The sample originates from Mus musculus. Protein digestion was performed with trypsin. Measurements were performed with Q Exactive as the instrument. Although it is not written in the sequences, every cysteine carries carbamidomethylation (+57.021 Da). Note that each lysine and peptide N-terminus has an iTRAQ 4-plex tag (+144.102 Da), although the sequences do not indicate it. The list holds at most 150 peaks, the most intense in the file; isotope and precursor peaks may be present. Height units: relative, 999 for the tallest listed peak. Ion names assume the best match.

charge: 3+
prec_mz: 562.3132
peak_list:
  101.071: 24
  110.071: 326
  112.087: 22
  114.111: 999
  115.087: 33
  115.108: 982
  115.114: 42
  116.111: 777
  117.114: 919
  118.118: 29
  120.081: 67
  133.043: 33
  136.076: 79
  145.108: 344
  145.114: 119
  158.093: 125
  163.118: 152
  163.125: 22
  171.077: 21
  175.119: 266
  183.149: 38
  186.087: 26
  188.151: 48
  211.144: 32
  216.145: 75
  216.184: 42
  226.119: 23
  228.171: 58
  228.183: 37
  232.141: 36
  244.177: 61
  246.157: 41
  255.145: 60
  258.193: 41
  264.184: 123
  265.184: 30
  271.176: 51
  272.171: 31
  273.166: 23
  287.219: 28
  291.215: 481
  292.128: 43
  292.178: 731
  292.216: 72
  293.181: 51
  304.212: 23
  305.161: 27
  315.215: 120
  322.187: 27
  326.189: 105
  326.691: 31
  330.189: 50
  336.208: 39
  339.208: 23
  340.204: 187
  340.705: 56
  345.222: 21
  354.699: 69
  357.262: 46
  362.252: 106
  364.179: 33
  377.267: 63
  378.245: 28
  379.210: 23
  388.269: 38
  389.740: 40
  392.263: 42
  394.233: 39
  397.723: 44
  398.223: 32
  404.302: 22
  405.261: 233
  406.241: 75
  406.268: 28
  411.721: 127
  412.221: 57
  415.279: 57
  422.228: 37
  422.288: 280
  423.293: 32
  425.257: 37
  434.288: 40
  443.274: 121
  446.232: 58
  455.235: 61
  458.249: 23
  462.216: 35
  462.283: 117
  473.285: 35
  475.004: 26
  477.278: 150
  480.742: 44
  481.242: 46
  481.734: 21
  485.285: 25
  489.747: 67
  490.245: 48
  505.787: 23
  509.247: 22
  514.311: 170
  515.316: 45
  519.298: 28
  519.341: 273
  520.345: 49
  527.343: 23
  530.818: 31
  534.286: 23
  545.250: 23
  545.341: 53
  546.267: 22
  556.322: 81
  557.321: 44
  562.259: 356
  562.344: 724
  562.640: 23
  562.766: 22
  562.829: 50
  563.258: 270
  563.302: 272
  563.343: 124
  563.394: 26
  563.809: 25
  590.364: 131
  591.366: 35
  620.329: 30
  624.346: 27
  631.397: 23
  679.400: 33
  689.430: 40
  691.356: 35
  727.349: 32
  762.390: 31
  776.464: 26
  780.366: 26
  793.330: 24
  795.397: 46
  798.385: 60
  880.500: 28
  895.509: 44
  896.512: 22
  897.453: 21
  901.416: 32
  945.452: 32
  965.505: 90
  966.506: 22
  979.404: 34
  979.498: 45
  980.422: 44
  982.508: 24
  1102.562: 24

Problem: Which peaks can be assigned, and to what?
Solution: 110.07 immonium H | 114.11 tag reporter | 115.11 tag reporter | 115.11 tag reporter | 116.11 tag reporter | 117.11 tag reporter | 118.12 tag reporter isotope | 145.11 intact tag | 188.15 a1 | 216.15 b1 | 291.22 y1 | 292.22 y1 isotope | 322.19 internal-IAH | 326.19 b5^2+ | 326.69 b5^2+ isotope | 330.19 b2 | 345.22 y5^2+ | 354.70 b6^2+ | 379.21 internal-IAHG | 406.24 y2 | 411.72 b7^2+ | 412.22 b7^2+ isotope | 415.28 a3 | 443.27 b3 | 446.23 b8-H2O^2+ | 455.24 b8^2+ | 477.28 y3 | 489.75 b9-H2O^2+ | 490.25 b9-H2O^2+ isotope | 514.31 b4 | 515.32 b4 isotope | 590.36 y4 | 591.37 y4 isotope | 689.43 y5 | 776.46 y6

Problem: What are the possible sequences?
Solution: ANIAHGNSSVLADK
Confidence: firm, 99%

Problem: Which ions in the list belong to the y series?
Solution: y1, y2, y3, y4, y5 and y6.